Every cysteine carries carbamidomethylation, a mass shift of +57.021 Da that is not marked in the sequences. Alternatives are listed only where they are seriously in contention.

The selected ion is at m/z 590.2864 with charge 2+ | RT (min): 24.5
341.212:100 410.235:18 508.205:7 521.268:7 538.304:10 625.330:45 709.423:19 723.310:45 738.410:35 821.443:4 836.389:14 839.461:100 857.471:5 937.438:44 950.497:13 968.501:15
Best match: LETLSQS(+79.97)PPK
Confidence: 0.98
Could also be: n/a
Formula: C48H83N12O20P
Theoretical neutral mass: 1178.5584 Da
Share of listed intensity explained: 89%
Backbone bonds with an ion: 4 of 9
Source protein: Poly(rC)-binding protein 2 (PCBP2, Q15366)
Position in protein: 167-176
Residues whose order the peaks leave open: L1-E2, S5-S7, P8-K10
Annotation: 341.21 (y3), 723.31 (y6), 836.39 (y7), 937.44 (y8), 410.24 (y4-H3PO4), 538.30 (y5-H3PO4), 625.33 (y6-H3PO4), 738.41 (y7-H3PO4), 839.46 (y8-H3PO4), 968.50 (y9-H3PO4)

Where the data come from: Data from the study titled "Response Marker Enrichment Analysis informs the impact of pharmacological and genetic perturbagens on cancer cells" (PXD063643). In terms of species, the sample is from Homo sapiens. Recorded for this sample: strain: P31/FUJ; material: acute myeloid leukaemia cell line cells; health: acute myeloid leukaemia; extract: phosphopeptide enrichment (TiO2). Protease: trypsin. Tandem mass spectra were obtained on Q Exactive.